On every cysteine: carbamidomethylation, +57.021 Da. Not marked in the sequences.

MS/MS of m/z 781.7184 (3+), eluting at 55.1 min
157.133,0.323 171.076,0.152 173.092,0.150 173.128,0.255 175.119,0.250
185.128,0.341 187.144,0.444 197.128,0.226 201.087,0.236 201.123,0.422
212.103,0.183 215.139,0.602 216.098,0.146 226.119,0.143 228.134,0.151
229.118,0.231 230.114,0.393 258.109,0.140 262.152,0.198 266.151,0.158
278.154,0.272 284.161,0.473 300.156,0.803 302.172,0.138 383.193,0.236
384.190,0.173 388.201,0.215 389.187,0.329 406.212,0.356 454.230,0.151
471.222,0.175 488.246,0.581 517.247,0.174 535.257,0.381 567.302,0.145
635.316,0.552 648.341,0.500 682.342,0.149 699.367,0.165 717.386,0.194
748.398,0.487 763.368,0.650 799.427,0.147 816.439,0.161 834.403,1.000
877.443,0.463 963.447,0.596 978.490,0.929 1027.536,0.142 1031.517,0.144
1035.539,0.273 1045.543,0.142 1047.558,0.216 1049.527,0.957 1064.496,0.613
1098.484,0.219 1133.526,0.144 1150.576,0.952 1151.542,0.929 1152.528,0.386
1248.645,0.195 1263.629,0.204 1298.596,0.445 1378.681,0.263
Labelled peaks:
278.154	y2 +MK
406.212	y3 +Q
535.257	y4 +E
648.341	y5 +L
763.368	y6 +D
834.403	y7 +A
963.447	y8 +E
1064.496	y9 +T
1298.596	y11 +FS
215.139	b2 +LT
302.172	b3 +S
717.386	b7
388.201	y3-H2O
389.187	y3-NH3
517.247	y4-H2O
1133.526	y10-H2O
197.128	b2-H2O
284.161	b3-H2O
699.367	b7-H2O
799.427	b8-NH3
1027.536	b10-H2O
187.144	a2
173.092	int EA-CO
173.128	int SL-CO
201.087	int EA
201.123	int SL
212.103	int TQ-H2O
216.098	int TN
229.118	int DL
230.114	int TQ
258.109	int EQ
300.156	int ADL
Sequence: LTSLTNSVTQFSTEADLEQMK
Confidence: near certain, 99%
Other possibilities: none close
Elemental formula: C99H163N25O38S
Monoisotopic mass: 2342.1312 Da
Precursor error: +0.9 ppm
Order not fixed by the main ion series: L1-T2, L4-S7, V8-Q10, F11-S12, M20-K21

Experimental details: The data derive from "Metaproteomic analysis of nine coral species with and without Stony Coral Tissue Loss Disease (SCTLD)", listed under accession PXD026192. Metaproteomic survey of the coral holobiont in nine reef-building coral species sampled as apparently healthy colonies or colonies with Stony Coral Tissue Loss Disease (SCTLD), to find molecular traits of disease progression shared across species. The runs here cover six species. Sample details: organism: Meandrina meandrites; material: coral nubbin (tissue with skeleton). Enzyme: trypsin. Mass spectrometer used: Orbitrap Fusion Lumos.